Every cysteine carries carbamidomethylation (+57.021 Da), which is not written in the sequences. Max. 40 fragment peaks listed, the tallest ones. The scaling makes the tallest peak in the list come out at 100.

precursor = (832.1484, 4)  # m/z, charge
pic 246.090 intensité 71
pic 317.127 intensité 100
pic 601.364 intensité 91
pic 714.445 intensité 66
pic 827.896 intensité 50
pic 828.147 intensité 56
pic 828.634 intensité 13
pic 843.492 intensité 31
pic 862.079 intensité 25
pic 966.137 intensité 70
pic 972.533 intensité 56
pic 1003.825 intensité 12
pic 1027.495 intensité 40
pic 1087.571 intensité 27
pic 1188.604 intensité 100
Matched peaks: y5 at 601.364, y6 at 714.445, y7 at 843.492, y8 at 972.533, y9 at 1087.571, y10 at 1188.604, y26³⁺ at 1003.825, y27³⁺ at 1027.495, b2 at 246.090, b3 at 317.127, prec-NH3⁴⁺ at 827.896, prec-NH3⁴⁺+i at 828.147
Peptide: MNALNQAHCEACRADAPKVTDEELAELIR
Chance of being right: 90%
Close rivals: none
PTMs: only the fixed ones | Elemental formula: C136H225N43O48S3 | Calculated mass: 3324.5649 Da | Error: -0.1 ppm | Intensity explained: 87% | Bond coverage: 8 of 28 | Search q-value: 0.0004 | Protein's organism: Pseudomonas putida | Neutral mass: 3324.564 Da

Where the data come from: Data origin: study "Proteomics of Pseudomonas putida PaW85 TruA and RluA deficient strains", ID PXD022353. Material from Pseudomonas putida KT2440 was analysed. The protease here was trypsin. Instrument | LTQ Orbitrap XL.